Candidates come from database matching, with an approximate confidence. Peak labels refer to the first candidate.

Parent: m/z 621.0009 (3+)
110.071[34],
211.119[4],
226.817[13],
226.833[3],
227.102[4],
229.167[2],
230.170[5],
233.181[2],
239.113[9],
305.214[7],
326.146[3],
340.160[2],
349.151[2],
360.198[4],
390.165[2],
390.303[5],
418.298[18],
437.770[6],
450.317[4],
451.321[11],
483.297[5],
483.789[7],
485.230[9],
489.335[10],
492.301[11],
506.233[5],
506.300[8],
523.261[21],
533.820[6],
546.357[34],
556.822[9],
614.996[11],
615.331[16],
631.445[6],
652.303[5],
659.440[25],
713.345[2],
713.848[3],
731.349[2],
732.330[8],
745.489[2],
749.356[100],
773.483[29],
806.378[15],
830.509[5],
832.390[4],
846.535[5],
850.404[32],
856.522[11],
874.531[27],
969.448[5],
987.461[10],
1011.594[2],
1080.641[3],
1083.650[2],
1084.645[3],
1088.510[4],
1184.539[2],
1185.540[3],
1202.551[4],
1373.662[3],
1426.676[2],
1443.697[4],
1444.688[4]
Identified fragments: 360.198: y3, 523.261: y4, 652.303: y5, 749.356: y6, 850.404: y7, 987.461: y8, 1088.510: y9, 1202.551: y10, 1443.697: y13, 418.298: b1, 489.335: b2, 546.357: b3, 659.440: b4, 773.483: b5, 874.531: b6, 1011.594: b7, 506.300: b7 2+, 556.822: b8 2+, 506.233: y4-NH3, 731.349: y6-H2O, 732.330: y6-NH3, 832.390: y7-H2O, 969.448: y8-H2O, 485.230: y8-H2O 2+, 1184.539: y10-H2O, 1426.676: y13-NH3, 713.345: y13-H2O 2+, 856.522: b6-H2O, 390.303: a1, 631.445: a4, 745.489: a5, 846.535: a6, 614.996: prec-H2O 3+, 615.331: prec-NH3 3+, 211.119: internal TH-CO, 227.102: internal PE, 239.113: internal TH, 340.160: internal THT, 349.151: internal YGQ, 390.165: internal PEY, 110.071: immonium H, 305.214: cleaved tag, 713.848: y13-H2O 2+ 13C, 1185.540: y10-H2O 13C
Rank 1: (tmtpro)-IAGLNTHTPEYGQR [near certain]
Modifications: a TMTpro tag on the N-terminus | Elemental formula: C75[13C]7H130N22[15N]2O25 | Monoisotopic mass: 1859.9815 Da | Precursor error: -0.3 ppm | Intensity explained: 82% | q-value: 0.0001 | Protein: Methyltransferase (Bd1206, Q6MNN8) | Position in protein: 21-34 | Species: Bdellovibrio bacteriovorus | Neutral mass: 1859.981 Da | Order taken from the database: G12-R14

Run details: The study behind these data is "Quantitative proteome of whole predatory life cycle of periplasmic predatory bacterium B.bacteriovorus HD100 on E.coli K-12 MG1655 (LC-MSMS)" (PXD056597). Taxon: Bdellovibrio bacteriovorus HD100. The sample: strain: HD100 and K-12 MG1655; material: cell pellet; genotype: wild type; medium: Ca/HEPES buffer. The proteins had been digested by trypsin. Tandem mass spectra were obtained on Orbitrap Fusion Lumos.